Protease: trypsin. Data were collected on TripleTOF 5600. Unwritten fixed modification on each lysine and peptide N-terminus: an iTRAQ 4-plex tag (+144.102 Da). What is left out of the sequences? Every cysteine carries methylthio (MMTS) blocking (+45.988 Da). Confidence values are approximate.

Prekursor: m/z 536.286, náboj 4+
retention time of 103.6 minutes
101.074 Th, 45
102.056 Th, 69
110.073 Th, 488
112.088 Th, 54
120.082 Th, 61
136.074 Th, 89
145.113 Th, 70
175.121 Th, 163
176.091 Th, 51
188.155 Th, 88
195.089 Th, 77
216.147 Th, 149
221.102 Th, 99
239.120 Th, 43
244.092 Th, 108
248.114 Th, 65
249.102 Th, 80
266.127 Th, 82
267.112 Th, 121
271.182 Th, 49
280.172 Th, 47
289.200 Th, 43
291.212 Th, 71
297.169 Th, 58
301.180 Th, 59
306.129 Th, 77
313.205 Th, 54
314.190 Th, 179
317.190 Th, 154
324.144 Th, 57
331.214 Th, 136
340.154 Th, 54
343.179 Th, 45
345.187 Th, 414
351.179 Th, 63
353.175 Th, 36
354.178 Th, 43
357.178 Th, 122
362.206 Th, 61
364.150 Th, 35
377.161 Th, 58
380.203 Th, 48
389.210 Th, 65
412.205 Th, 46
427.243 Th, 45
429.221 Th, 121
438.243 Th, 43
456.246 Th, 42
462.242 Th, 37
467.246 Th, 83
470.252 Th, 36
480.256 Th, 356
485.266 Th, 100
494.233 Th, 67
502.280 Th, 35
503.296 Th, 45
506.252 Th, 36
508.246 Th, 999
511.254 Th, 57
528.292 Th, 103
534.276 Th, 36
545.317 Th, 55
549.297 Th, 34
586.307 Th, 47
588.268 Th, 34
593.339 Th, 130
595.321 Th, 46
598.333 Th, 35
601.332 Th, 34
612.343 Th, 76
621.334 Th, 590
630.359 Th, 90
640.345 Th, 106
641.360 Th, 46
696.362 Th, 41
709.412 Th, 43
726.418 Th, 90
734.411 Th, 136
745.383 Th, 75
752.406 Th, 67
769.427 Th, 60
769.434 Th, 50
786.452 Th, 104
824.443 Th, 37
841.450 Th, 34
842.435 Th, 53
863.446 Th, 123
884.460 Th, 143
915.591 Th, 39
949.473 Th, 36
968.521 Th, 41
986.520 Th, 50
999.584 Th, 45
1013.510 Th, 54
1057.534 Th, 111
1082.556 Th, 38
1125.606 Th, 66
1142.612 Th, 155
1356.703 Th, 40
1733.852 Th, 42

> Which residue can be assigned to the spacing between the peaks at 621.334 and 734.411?
The spacing of 113.077 matches leucine or isoleucine (L/I), whose residue mass is 113.084.

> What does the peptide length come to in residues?
The peptide is 17 residues long.

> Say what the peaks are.
175.12 y1 +R, 331.21 y2 +R, 545.32 y4 +VD, 786.45 y6 +QI, 1142.61 y10, 640.35 y11^2 +H, 470.25 y12^3 +E, 216.15 b1 +A, 345.19 b2 +E, 508.25 b3 +Y, 621.33 b4 +L, 734.41 b5 +L, 863.45 b6 +E, 1057.53 b8 +HG, 1356.70 b11 +AID, 313.21 y2-H2O, 314.19 y2-NH3, 429.22 y3-NH3, 528.29 y4-NH3, 641.36 y5-NH3, 769.43 y6-NH3, 884.46 y7-NH3, 1125.61 y10-NH3, 696.36 y12-NH3^2, 752.41 y13-H2O^2, 612.34 b10-H2O^2, 317.19 a2, 480.26 a3, 593.34 a4, 244.09 int. DQ, 456.25 int. DQIV, 102.06 E immonium, 110.07 H immonium, 112.09 R-NH3 immonium, 136.07 Y immonium

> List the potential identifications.
AEYLLEHGAIDQIVDRR
Conf.: 0.99
Other candidates: n/a

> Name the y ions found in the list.
y1, y2, y4, y6, y10, y11 and y12.

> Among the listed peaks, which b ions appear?
b1, b2, b3, b4, b5, b6, b8 and b11.